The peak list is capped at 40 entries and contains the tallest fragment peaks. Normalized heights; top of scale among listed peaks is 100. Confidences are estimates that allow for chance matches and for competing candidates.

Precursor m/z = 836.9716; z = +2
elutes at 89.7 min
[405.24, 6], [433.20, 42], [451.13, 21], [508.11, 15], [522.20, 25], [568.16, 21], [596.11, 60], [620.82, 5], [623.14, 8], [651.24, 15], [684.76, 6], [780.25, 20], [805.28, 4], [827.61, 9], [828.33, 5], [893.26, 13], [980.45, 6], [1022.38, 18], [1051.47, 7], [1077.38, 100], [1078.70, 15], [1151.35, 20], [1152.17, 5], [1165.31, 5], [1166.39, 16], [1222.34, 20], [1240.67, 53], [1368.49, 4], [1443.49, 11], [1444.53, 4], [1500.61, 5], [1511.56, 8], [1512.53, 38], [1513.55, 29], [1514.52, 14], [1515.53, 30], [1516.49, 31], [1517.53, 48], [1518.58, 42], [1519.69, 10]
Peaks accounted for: 451.13 = y1+ +K[+304.2071] | 522.20 = y2+ +A | 651.24 = y3+ +E | 980.45 = y6+ +SLE | 1077.38 = y7+ +P | 1240.67 = y8+ +Y | 620.82 = y8++ | 596.11 = b2+ +[+304.2071]-QY | 1022.38 = b6+ | 1151.35 = b7+ +E | 1222.34 = b8+ +A | 405.24 = a1+ | 568.16 = a2+ | 433.20 = b1+ or y1-H2O+ | 780.25 = y4+ or b4+ | 893.26 = y5+ or b5+ | 827.61 = precursor-H2O++ | 1152.17 = b7+ isotope
Proposed peptide: [+304.2071]-QYPSLEEAK[+304.2071], 0.99
Modified residues: a TMTpro tag on the N-terminus and a TMTpro tag on K9; Monoisotopic mass: 1671.9329 Da; Intensity explained: 56%; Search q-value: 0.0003; Source protein: Gp17.2 (17.2, B6V2R6); Organism: Bacillus phage; Neutral mass: 1671.929 Da; Stretches of unproven order: S4-E6

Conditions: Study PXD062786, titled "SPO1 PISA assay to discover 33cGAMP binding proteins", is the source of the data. The sample was obtained from Bacillus phage SPO1. Infected lysate plus ligand (200 µM) heated 48–58 °C; soluble fraction reduced, alkylated, precipitated, trypsin/LysC digested, TMTpro 16-plex labelled, pooled, high-pH fractionated (6); Orbitrap Eclipse with FAIMS, 180-min nanoLC, SPS-MS3 quantification. Proteins were digested with trypsin. Data were collected with CID fragmentation on Orbitrap Eclipse. The fragment scans are low resolution (about ±0.5 m/z).